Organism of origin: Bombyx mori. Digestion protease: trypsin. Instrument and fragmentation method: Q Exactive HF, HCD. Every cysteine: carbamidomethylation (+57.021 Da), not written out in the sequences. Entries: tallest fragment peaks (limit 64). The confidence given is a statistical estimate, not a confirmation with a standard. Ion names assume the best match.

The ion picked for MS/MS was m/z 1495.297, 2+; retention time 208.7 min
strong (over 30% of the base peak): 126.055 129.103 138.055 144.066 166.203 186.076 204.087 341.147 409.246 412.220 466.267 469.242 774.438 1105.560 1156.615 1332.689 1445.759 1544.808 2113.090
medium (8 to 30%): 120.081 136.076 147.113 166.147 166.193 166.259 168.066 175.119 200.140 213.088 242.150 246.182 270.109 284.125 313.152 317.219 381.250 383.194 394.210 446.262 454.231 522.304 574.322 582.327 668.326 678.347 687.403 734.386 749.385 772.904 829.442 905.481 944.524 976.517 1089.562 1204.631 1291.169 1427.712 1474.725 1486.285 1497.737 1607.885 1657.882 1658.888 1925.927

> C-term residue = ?
Lysine (K)

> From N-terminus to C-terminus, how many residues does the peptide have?
It has 28 residues.

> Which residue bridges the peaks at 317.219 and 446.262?
The match is glutamate (E): gap 129.043, residue mass 129.043.

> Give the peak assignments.
y1 +K 147.113, y2 +V 246.182, y3 +A 317.219, y4 +E 446.262, y5 +Q 574.322, y6 +L 687.403, y7 +S 774.438, y8 +M 905.481, y9 +A 976.517, y10 +E 1105.560, y11 +V 1204.631, y12 +Q 1332.689, y13 +I 1445.759, y15 +NV 1658.888, y19 2113.090, y21^2 +AK 1156.615, y24^2 +GPD 1291.169, b4 409.246, b5 +G 466.267, b7 +PD 678.347, b8 +A 749.385, b11 +KPD 1089.562, b15 1544.808, b15^2 772.904, b16 +I 1657.882, b16^2 829.442, y1-H2O 129.103, b14-H2O 1427.712, a4 381.250, parent-H2O^2 1486.285, internal AK 200.140, internal PD 213.088, internal IQ 242.150, internal GPD 270.109, internal PDA 284.125, internal GPDA 341.147, internal LGPD 383.194, internal PDAK 412.220, internal PDELNV 668.326

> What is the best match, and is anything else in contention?
[Gln->pyro-Glu]-QALLGPDAKPDELNVIQVEAMSLQEAVK [0.99]

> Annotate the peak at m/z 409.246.
Assignment for m/z 409.246: b4, i.e. the first 4 residues (QALL), charge 1+.

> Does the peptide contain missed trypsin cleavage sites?
None.